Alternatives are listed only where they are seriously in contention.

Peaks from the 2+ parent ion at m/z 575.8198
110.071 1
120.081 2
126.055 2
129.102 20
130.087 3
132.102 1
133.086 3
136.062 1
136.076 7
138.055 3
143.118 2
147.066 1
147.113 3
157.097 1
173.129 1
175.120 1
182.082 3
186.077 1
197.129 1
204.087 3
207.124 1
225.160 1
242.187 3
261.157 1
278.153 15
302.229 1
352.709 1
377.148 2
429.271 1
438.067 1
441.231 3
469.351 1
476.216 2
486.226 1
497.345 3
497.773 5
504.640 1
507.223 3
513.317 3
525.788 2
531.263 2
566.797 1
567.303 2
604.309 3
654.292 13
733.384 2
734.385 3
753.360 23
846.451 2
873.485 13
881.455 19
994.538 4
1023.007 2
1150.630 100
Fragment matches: 1150.630 is precursor; 753.360 is y(6); 129.102 is a(2); 881.455 is y(7); 278.153 is y(2); 873.485 is b(8); 654.292 is y(5); 497.773 is y(8)++; 994.538 is y(8); 497.345 is b(5); 441.231 is y(7)++; 507.223 is y(4); 130.087 is y(1)-NH3; 147.113 is y(1); 242.187 is a(3); 476.216 is int. VFND; 120.081 is imm(F); 567.303 is precursor-NH3++; 377.148 is int. FND; 469.351 is a(5); 157.097 is b(2)
Proposed peptide: GVIKVFNDMK
Estimated probability: 99%
Formula: C52H87N13O14S
Calculated monoisotopic mass: 1149.6216 Da
Error: +3.0 ppm
Matched intensity: 79%
Bonds covered: 7 of 9
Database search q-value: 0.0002
Protein: Cofilin-1 (CFL1, P23528)
Position in protein: 10-19
Precursor neutral mass: 1149.625 Da
Order not fixed by the main ion series: G1-V2, N7-D8

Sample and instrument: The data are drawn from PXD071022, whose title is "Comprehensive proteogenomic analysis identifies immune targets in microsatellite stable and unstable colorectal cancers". Sample species: Homo sapiens. The analysis was done without digesting the sample with a protease. Instrument = Orbitrap Ascend.